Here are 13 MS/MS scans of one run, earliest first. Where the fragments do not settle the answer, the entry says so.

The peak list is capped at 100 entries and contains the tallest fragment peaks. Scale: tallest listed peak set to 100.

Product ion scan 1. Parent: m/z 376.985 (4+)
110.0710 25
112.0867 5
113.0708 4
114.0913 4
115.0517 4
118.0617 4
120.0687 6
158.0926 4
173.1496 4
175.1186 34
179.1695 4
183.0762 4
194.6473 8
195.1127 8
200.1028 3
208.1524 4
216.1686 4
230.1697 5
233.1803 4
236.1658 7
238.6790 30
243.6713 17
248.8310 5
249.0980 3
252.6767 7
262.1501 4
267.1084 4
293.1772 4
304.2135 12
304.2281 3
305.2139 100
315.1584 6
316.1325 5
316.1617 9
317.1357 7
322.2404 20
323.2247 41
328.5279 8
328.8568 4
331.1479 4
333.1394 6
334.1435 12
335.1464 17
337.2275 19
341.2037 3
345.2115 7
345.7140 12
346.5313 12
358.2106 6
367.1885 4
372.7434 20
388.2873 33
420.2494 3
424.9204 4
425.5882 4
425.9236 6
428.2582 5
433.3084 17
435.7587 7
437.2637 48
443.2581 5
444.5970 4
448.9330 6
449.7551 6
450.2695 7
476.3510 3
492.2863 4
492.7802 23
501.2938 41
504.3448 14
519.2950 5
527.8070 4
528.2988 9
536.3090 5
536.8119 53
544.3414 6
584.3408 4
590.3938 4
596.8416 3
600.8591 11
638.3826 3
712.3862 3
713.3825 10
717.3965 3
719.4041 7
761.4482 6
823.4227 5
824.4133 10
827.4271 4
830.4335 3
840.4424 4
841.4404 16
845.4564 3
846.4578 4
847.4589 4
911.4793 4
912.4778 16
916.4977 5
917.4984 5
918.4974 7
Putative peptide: K(+304.21)AQEHK(+304.21)R - very likely
Chemical formula: C53[13C]14H115N17[15N]4O17
Explained intensity: 44%
Bond coverage: 6 of 6
Organism: Homo sapiens
Peak assignments:
cleaved tag 305.2139
y6++ 536.8119
y4++ 437.2637
y5++ 501.2938
y1 175.1186
imm. H 110.0710
y5-NH3++ 492.7802
y3++ 372.7434
b2-H2O++ 243.6713
b2 504.3448
y2++ 304.2135
y6-NH3++ 528.2988
b2++ 252.6767
b5++ 449.7551
b4 761.4482
y6+++ 358.2106
imm. R-NH3 112.0867
y4-H2O++ 428.2582
y3+++ 248.8310
y5-H2O++ 492.2863
y2-NH3 590.3938
y6-H2O++ 527.8070
y1-NH3 158.0926
a2 476.3510

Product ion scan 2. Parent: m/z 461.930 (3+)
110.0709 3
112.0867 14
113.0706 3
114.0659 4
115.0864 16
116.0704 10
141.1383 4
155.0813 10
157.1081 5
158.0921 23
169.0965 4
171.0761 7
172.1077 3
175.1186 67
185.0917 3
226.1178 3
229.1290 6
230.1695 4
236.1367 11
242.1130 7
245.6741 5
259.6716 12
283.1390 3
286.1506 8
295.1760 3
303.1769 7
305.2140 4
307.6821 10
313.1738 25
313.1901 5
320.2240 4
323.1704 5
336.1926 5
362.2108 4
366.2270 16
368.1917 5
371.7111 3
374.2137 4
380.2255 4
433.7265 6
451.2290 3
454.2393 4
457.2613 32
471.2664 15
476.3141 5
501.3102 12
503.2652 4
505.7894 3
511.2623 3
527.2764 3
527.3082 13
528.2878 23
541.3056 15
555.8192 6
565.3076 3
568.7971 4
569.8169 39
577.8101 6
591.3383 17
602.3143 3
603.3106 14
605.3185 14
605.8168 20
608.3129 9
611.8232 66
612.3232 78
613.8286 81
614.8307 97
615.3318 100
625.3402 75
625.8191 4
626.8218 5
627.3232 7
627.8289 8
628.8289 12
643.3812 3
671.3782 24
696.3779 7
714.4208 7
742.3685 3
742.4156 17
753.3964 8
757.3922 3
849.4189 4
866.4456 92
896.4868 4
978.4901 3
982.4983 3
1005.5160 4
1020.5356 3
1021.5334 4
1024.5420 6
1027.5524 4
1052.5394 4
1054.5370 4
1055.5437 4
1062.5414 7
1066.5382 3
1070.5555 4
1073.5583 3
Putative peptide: (+304.21)-GRP(+15.99)GAPGPAGAR - very likely
Chemical formula: C52[13C]7H99N19[15N]2O17
Explained intensity: 47%
Bond coverage: 10 of 11
Organism: Homo sapiens
Peak assignments:
y10 866.4456
y7 625.3402
y1 175.1186
b10++ 569.8169
b7++ 457.2613
y7++ 313.1738
b4-NH3 671.3782
y1-NH3 158.0921
y6 528.2878
b5-NH3 742.4156
y5 471.2664
b9++ 541.3056
imm. R-NH3 112.0867
b2++ 259.6716
b2-NH3 501.3102
y5++ 236.1367
b3-NH3++ 307.6821
PG internal 155.0813
y7-NH3 608.3129
y3-NH3 286.1506
y9 753.3964
P(+15.99)GA internal 242.1130
y8 696.3779
y3 303.1769
P(+15.99)G internal 171.0761
y10++ 433.7265
y2-NH3 229.1290
b4-NH3++ 336.1926
y1-H2O 157.1081
APGP internal 323.1704
b5++ 380.2255
y11-NH3++ 503.2652
y10-NH3 849.4189
b7-NH3 896.4868
y4 374.2137
y11-NH3 1005.5160
y5-NH3 454.2393
AP internal 169.0965
cleaved tag 305.2140
b5-NH3++ 371.7111
b8++ 505.7894
GAP internal 226.1178
PGPAGA internal 451.2290
y6-NH3 511.2623
GAPG internal 283.1390

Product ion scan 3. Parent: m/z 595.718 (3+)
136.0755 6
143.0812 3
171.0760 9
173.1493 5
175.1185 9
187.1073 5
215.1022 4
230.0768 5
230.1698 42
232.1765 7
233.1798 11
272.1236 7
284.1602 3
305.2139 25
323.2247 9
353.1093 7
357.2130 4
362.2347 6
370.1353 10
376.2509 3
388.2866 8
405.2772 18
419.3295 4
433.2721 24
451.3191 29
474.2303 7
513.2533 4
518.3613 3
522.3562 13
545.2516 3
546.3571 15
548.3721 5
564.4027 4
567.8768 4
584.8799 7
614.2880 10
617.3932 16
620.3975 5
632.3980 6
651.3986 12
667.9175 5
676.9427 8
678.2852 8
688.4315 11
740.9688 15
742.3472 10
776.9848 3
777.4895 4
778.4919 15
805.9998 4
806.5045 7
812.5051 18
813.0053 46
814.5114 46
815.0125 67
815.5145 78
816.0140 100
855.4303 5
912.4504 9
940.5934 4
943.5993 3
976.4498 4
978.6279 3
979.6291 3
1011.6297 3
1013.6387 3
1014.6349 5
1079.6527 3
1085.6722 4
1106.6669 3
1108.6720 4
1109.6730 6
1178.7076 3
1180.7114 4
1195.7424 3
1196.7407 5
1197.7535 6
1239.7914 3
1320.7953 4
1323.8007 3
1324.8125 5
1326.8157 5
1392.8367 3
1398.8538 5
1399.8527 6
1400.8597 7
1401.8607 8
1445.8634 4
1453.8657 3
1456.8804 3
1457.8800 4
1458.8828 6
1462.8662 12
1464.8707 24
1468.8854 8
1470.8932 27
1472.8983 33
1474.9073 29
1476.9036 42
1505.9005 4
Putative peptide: (+304.21)-QLAAK(+304.21)E(+14.02)AK(+304.21) - long shot
Peak assignments:
y1 451.3191
cleaved tag 305.2139
b1 433.2721
a1 405.2772
b3 617.3932
b2 546.3571
y2 522.3562
b4 688.4315
y7++ 676.9427
y5++ 584.8799
b6++ 632.3980
b7++ 667.9175
y6++ 620.3975
a2 518.3613
y6 1239.7914

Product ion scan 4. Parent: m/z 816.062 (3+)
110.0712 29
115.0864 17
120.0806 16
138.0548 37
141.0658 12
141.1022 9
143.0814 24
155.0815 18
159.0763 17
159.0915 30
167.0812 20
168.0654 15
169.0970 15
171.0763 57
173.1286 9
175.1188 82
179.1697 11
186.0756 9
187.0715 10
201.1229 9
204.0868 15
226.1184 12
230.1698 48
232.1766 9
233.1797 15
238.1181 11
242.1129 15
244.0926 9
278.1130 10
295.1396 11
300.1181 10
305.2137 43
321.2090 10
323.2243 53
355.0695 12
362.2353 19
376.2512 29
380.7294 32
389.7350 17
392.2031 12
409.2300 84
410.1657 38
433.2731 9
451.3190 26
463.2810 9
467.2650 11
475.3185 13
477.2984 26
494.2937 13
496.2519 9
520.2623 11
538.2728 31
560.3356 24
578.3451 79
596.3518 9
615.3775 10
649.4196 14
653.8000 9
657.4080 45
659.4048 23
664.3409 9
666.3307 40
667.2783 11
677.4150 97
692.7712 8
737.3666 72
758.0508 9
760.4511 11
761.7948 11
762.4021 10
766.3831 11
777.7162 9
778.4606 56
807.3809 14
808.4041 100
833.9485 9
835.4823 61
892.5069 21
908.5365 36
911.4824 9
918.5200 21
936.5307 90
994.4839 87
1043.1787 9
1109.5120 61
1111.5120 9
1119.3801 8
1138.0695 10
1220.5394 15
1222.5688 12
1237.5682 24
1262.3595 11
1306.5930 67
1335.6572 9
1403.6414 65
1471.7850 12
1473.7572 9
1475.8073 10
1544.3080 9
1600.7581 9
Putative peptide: (+304.21)-ATTVTGTPC(+57.02)Q(+0.98)EWAAQEPHR as its M+1 isotope - likely; alternatively (+304.21)-ATTVTGTPC(+57.02)QEWAAQEPHR as its M+2 isotope - long shot
A deamidated peptide is hard to tell from a heavier isotope of the unmodified one.
Organism: Homo sapiens
Peak assignments (best match):
y7 808.4041
b4 677.4150
b7 936.5307
y8 994.4839
y3 409.2300
y1 175.1188
b3 578.3451
y6 737.3666
b6 835.4823
b5 778.4606
cleaved tag 305.2137
y5 666.3307
a7 908.5365
y4 538.2728
imm. W 159.0915
imm. H 110.0712
b1 376.2512
b2 477.2984
AA internal 143.0814
b3-H2O 560.3356
b4-H2O 659.4048
b7-H2O 918.5200
AA-CO internal 115.0864
TG internal 159.0763
a4 649.4196
y3-NH3 392.2031
TG-H2O internal 141.0658
b5-H2O 760.4511
y4-H2O 520.2623
TV-CO internal 173.1286
TV internal 201.1229

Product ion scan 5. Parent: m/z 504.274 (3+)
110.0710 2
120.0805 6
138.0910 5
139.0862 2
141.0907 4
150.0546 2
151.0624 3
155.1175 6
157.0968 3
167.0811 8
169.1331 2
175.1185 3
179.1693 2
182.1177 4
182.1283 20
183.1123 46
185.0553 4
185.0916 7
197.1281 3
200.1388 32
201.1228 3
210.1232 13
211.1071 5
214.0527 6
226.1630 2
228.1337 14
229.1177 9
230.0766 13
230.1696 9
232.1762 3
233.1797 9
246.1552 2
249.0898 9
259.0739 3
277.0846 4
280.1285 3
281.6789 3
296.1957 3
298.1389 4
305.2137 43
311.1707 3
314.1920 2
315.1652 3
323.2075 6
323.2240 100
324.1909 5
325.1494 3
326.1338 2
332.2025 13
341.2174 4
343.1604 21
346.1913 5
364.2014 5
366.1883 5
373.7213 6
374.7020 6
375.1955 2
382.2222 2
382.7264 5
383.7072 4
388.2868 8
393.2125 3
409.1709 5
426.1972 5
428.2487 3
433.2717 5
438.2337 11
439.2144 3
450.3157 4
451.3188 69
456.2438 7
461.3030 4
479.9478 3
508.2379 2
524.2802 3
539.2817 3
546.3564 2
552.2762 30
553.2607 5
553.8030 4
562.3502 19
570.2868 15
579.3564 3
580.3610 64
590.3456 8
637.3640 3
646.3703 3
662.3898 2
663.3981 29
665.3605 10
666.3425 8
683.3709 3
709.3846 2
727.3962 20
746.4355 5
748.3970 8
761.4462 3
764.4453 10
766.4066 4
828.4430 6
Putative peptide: QVLDNLTM(+15.99)EK(+304.21) - near certain
Chemical formula: C58[13C]7H112N14[15N]2O22S
Explained intensity: 52%
Bond coverage: 8 of 9
Organism: Homo sapiens
Peak assignments:
y1 451.3188
y2 580.3610
cleaved tag 305.2137
a2 200.1388
b5-H2O 552.2762
y3-CH4SO 663.3981
LDN internal 343.1604
y3 727.3962
y2-H2O 562.3502
b5 570.2868
b2 228.1337
y3-CH4SO++ 332.2025
b2-H2O 210.1232
b4-H2O 438.2337
y4-CH4SO 764.4453
b6-H2O 665.3605
b6-NH3 666.3425
b4 456.2438
y4 828.4430
b3-H2O 323.2075
b2-NH3 211.1071
y3++ 364.2014
b3-NH3 324.1909
b5-NH3 553.2607
b3 341.2174
b7-H2O 766.4066
y2-H2O++ 281.6789
a4 428.2487
b4-NH3 439.2144
b6 683.3709
y1++ 226.1630
y3-H2O 709.3846

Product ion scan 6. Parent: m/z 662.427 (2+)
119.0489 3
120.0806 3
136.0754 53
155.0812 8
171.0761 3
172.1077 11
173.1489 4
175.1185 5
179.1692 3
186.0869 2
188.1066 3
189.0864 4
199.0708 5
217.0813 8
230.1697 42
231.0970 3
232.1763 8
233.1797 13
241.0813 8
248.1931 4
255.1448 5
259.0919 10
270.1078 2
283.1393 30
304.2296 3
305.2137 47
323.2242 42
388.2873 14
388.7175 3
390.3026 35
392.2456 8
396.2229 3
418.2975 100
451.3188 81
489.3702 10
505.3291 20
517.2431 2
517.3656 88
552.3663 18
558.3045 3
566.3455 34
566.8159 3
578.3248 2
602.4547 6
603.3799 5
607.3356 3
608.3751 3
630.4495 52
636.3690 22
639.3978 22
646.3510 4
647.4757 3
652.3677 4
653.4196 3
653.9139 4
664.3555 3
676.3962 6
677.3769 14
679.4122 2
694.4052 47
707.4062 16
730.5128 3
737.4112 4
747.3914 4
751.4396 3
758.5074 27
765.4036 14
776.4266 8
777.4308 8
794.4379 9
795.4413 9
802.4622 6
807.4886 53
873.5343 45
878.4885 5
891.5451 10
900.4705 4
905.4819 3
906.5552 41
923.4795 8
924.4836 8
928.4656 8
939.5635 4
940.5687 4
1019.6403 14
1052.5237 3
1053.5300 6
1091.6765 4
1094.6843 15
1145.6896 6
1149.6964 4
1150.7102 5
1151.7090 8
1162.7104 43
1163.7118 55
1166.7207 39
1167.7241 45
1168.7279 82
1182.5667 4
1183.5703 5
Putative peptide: (+304.21)-LVLAGDK(+304.21) - very likely
Chemical formula: C48[13C]14H108N10[15N]4O16
Explained intensity: 44%
Bond coverage: 5 of 6
Organism: Homo sapiens
Peak assignments:
b1 418.2975
b2 517.3656
y1 451.3188
y5 807.4886
b3 630.4495
y4 694.4052
cleaved tag 305.2137
b6 873.5343
y6 906.5552
a1 390.3026
y2 566.3455
b5 758.5074
y4-NH3 677.3769
a2 489.3702
y4-H2O 676.3962
a3 602.4547
parent-NH3++ 653.9139
a5 730.5128
parent-H2O++ 653.4196

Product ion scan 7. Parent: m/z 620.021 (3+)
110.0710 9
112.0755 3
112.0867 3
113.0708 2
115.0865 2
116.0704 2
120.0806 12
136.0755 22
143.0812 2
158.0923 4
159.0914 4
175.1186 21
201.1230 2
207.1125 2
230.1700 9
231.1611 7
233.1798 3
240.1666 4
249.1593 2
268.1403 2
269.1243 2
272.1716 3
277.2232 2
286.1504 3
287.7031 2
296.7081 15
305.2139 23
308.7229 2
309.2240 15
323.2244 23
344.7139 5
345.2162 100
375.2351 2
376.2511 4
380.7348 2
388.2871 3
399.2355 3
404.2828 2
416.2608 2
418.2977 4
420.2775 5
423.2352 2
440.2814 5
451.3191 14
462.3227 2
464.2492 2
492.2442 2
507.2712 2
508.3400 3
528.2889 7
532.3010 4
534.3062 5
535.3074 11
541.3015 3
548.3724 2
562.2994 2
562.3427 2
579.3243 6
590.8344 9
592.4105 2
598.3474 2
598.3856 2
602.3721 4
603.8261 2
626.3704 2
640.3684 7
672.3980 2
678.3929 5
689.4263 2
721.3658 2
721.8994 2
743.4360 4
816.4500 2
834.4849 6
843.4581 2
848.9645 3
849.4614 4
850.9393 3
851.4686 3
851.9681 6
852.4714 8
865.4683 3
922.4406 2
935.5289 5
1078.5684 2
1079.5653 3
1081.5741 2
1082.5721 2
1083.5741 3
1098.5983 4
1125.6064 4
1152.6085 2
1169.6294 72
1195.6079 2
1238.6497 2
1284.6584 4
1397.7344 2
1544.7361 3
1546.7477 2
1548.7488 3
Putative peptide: (+304.21)-RLN(+0.98)AYTGVVYLQR - near certain
Chemical formula: C78[13C]7H137N21[15N]2O23
Explained intensity: 55%
Bond coverage: 11 of 12
Organism: Homo sapiens
Peak assignments:
b3++ 345.2162
y10 1169.6294
cleaved tag 305.2139
imm. Y 136.0755
y1 175.1186
b8++ 590.8344
b1++ 231.1611
b9++ 640.3684
y7 834.4849
y4 579.3243
y5 678.3929
y8 935.5289
b4-NH3 743.4360
b7-H2O++ 532.3010
y11 1284.6584
y1-NH3 158.0923
y9 1098.5983
b7++ 541.3015
y2-NH3 286.1504
imm. R-NH3 112.0867
y3-NH3 399.2355
b4++ 380.7348
b10++ 721.8994
y4-NH3 562.2994
b3-NH3 672.3980
y10-NH3 1152.6085
y12 1397.7344
y9-NH3 isotope 1082.5721
b2++ 287.7031
b3 689.4263
y9-NH3 1081.5741
y3 416.2608

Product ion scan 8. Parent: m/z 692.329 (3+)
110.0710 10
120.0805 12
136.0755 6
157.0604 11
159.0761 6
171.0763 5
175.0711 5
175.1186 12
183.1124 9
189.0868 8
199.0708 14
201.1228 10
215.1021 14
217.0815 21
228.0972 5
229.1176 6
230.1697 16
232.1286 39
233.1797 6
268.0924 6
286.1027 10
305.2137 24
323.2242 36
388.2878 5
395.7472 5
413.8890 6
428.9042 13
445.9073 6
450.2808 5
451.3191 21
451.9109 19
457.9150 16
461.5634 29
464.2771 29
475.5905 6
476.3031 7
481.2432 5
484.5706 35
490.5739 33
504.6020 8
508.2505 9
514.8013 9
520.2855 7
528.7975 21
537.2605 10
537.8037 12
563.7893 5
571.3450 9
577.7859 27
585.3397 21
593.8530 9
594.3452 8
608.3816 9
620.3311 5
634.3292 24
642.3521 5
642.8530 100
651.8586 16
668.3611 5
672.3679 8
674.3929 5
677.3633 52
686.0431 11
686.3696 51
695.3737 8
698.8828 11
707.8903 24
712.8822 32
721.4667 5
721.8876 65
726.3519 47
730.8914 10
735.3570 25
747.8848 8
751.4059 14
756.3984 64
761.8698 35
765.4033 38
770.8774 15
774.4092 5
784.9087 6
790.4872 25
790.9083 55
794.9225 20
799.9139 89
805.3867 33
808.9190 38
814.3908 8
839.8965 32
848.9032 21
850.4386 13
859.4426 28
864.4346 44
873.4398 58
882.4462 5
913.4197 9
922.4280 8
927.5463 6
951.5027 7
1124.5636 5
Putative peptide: (+304.21)-FRIS(+79.97)HELDSASSEVN - near certain
Chemical formula: C79[13C]7H137N22[15N]2O33P
Explained intensity: 48%
Bond coverage: 8 of 14
Organism: Homo sapiens
Peak assignments:
b8-H3PO4++ 642.8530
b10-H3PO4++ 721.8876
b13-H3PO4++ 873.4398
b9-H3PO4++ 686.3696
b9-H2O++ 726.3519
y2 232.1286
b12-H3PO4++ 808.9190
b11-H3PO4++ 765.4033
b10-H2O++ 761.8698
b11-H2O++ 805.3867
b5-H3PO4++ 464.2771
b6++ 577.7859
b4-H3PO4 790.4872
b9++ 735.3570
b7++ 634.3292
cleaved tag 305.2137
b12-H2O++ 848.9032
b6-H3PO4++ 528.7975
b7-H3PO4++ 585.3397
SE internal 217.0815
b10++ 770.8774
SE-H2O internal 199.0708
y2-NH3 215.1021
imm. F 120.0805
SS-H2O internal 157.0604
LD-CO internal 201.1228
imm. H 110.0710
b13-H2O++ 913.4197
b2 608.3816
b11++ 814.3908
b13++ 922.4280
SE-CO internal 189.0868
b5-H3PO4 927.5463
SA internal 159.0761
LD internal 229.1176
b4-H3PO4++ 395.7472
b3 721.4667
SS internal 175.0711

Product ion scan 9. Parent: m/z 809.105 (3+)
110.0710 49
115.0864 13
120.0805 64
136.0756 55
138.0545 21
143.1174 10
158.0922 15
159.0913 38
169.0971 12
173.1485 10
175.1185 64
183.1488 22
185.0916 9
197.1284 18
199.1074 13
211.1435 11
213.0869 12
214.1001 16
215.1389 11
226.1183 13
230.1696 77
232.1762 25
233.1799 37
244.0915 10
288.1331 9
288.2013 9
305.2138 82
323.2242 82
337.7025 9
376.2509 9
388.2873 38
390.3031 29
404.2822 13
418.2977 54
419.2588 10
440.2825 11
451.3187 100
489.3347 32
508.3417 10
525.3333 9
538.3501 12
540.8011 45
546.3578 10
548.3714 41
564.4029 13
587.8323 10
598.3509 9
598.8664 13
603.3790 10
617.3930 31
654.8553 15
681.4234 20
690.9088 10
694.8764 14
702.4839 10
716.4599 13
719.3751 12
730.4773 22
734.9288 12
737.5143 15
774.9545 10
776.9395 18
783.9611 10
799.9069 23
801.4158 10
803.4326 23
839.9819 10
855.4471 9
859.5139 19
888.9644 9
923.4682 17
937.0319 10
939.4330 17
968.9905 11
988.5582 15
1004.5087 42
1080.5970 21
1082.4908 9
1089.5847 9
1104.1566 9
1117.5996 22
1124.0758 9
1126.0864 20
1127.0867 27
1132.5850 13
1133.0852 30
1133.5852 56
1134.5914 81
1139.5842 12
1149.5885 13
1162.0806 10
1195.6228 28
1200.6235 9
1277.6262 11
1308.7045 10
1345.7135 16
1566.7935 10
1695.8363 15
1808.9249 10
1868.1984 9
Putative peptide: (+304.21)-IAQLEEQ(+0.98)LDNETK(+304.21)ER - near certain
Chemical formula: C91[13C]14H175N23[15N]4O37
Explained intensity: 30%
Bond coverage: 11 of 14
Organism: Homo sapiens
Peak assignments:
cleaved tag 305.2138
y1 175.1185
b1 418.2977
y6++ 540.8011
y14++ 1004.5087
b2 489.3347
b3 617.3930
a1 390.3031
y7 1195.6228
parent-NH3+++ 803.4326
b7 1117.5996
b4 730.4773
y6 1080.5970
b5 859.5139
b9 1345.7135
y8++ 654.8553
b6 988.5582
y1-NH3 158.0922
y11 1695.8363
y9++ 719.3751
y13++ 968.9905
y8 1308.7045
y12 1808.9249
y4++ 419.2588
a4 702.4839
y10 1566.7935

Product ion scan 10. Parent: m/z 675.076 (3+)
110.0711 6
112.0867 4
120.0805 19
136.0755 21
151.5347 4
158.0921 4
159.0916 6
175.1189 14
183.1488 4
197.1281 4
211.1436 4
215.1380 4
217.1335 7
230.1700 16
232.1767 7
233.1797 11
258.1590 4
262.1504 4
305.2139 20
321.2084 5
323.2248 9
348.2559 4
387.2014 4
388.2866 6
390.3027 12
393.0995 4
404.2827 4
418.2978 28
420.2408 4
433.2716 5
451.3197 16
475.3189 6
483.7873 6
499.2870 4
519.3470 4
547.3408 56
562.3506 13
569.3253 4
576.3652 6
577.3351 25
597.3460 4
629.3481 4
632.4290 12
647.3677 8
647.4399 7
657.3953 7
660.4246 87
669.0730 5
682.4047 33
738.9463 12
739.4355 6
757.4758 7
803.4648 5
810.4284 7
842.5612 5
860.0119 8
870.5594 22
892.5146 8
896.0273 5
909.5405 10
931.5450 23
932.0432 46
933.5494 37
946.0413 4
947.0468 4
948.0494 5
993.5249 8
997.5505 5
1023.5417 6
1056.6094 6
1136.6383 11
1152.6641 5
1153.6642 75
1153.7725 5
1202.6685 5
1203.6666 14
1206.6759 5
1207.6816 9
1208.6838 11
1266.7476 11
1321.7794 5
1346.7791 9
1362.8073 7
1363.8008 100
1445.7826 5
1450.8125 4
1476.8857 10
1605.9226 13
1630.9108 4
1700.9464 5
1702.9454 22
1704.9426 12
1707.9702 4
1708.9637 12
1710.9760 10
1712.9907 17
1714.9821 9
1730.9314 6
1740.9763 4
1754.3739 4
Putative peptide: unknown

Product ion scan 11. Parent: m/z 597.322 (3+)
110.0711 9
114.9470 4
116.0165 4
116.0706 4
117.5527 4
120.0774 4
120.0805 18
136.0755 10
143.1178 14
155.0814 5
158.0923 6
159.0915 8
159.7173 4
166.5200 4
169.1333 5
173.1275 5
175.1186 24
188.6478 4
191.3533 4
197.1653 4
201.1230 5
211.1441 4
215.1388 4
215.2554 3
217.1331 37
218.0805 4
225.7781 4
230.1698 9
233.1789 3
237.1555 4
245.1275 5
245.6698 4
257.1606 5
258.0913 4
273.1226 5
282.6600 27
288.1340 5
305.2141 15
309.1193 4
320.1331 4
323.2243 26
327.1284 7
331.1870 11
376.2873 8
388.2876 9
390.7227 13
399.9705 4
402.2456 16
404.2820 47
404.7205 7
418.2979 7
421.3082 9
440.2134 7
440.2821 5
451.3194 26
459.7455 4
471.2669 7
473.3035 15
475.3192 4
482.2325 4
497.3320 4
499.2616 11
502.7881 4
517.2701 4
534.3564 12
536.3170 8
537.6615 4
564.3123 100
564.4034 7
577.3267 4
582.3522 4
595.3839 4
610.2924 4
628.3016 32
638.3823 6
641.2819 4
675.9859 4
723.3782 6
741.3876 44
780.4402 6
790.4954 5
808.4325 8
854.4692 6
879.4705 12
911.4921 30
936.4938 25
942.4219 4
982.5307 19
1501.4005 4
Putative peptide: (+304.21)-VC(+57.02)PFAGILEN(-17.03)GAVR - likely
Peak assignments:
b2 564.3123
b1 404.2820
y7 741.3876
PF-CO internal 217.1331
y6 628.3016
y9 911.4921
b6 936.4938
y1 175.1186
y10 982.5307
imm. F 120.0805
y4 402.2456
cleaved tag 305.2141
b5 879.4705
y5 499.2616
b4 808.4325
a1 376.2873
a2 536.3170
y8 854.4692
a4 780.4402
y7-H2O 723.3782
y1-NH3 158.0923
PF internal 245.1275
y2-NH3 257.1606
y6-H2O 610.2924
y5-NH3 482.2325
C(+57.02)P internal 258.0913

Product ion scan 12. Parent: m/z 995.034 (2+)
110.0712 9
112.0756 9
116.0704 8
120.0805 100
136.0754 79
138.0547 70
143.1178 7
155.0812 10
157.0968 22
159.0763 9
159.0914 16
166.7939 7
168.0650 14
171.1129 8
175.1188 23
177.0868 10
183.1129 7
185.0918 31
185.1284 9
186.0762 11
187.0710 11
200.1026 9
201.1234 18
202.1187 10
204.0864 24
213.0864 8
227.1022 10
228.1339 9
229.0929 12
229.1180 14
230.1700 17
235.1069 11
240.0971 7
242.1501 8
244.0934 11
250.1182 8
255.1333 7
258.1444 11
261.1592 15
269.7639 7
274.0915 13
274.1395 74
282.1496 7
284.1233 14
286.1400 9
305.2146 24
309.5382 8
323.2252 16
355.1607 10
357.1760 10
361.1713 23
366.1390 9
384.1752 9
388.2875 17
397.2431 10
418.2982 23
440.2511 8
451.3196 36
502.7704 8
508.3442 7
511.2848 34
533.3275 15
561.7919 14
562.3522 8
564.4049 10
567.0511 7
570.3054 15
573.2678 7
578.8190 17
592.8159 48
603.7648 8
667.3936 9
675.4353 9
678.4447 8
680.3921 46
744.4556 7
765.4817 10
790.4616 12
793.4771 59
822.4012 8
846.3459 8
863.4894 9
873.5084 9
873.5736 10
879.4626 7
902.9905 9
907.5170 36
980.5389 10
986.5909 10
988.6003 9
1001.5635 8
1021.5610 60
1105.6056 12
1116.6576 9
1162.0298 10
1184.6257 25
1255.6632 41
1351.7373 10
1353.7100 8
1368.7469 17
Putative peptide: (+304.21)-IDFLNNYALFLSPSA - near certain
Chemical formula: C88[13C]7H142N18[15N]2O26
Explained intensity: 38%
Bond coverage: 12 of 14
Organism: Homo sapiens
Peak assignments:
imm. F 120.0805
imm. Y 136.0754
y3 274.1395
b6 1021.5610
b4 793.4771
b3 680.3921
b8 1255.6632
b5 907.5170
b7 1184.6257
cleaved tag 305.2146
y4 361.1713
b1 418.2982
b9 1368.7469
b2 533.3275
y2 177.0868
a4 765.4817
y2-H2O 159.0763

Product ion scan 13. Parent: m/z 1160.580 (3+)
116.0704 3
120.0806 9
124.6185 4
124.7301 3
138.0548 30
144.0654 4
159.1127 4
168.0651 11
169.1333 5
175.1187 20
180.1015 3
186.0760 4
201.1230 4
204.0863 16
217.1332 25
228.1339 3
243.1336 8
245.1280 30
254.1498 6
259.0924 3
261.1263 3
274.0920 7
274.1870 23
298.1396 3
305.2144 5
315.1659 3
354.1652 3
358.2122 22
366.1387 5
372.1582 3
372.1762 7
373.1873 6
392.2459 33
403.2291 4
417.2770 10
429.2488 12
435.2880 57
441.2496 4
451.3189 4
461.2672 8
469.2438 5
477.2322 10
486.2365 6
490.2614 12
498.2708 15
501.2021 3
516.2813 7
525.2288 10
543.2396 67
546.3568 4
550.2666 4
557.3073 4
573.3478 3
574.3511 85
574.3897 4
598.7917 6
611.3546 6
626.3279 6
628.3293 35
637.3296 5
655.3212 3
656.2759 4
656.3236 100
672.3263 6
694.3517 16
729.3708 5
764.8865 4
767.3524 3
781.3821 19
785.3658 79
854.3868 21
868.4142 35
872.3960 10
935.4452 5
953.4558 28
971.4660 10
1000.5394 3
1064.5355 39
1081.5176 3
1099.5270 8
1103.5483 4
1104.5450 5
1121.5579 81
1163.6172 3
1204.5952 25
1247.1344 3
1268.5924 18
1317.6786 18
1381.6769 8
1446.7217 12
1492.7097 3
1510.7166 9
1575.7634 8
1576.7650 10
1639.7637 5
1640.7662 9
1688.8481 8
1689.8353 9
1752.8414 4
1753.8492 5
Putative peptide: (+304.21)-SC(+47.98)LESVQPFLASILEELM(+15.99)GPVSSGFSEVR - very likely
Chemical formula: C145[13C]7H244N34[15N]2O52S2
Explained intensity: 71%
Bond coverage: 22 of 28
Organism: Homo sapiens
Peak assignments:
b3 656.3236
y11 1121.5579
b4 785.3658
b2 543.2396
y10 1064.5355
y8 868.4142
a3 628.3293
b1 392.2459
PF internal 245.1280
b6-H2O 953.4558
PF-CO internal 217.1332
y12-CH4SO 1204.5952
y2 274.1870
PFL internal 358.2122
b5-H2O 854.3868
y1 175.1187
y7 781.3821
y12 1268.5924
y13-CH4SO 1317.6786
y6 694.3517
y4 490.2614
y14-CH4SO 1446.7217
PFLA internal 429.2488
y15-CH4SO isotope 1576.7650
b5 872.3960
b6 971.4660
b2-H2O 525.2288
imm. F 120.0806
y14 1510.7166
y15 isotope 1640.7662
y13 1381.6769
y15-CH4SO 1575.7634
y16-CH4SO 1688.8481
b7 1099.5270
LE internal 243.1336
LEE internal 372.1762
PFLAS internal 516.2813
GPV internal 254.1498
QPF internal 373.1873
y16 isotope 1753.8492
y15 1639.7637
cleaved tag 305.2144
y11-H2O isotope 1104.5450
y5 637.3296
SI internal 201.1230
y3 403.2291
y11-H2O 1103.5483
y16 1752.8414
EE internal 259.0924
SVQ internal 315.1659
VQ internal 228.1339
b7-H2O 1081.5176
LM(+15.99) internal 261.1263
y14-H2O 1492.7097
LEE-H2O internal 354.1652
b4-H2O 767.3524

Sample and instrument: This one is from Homo sapiens. Enzyme: trypsin. Precursors were fragmented using HCD; instrument: Orbitrap Exploris 480.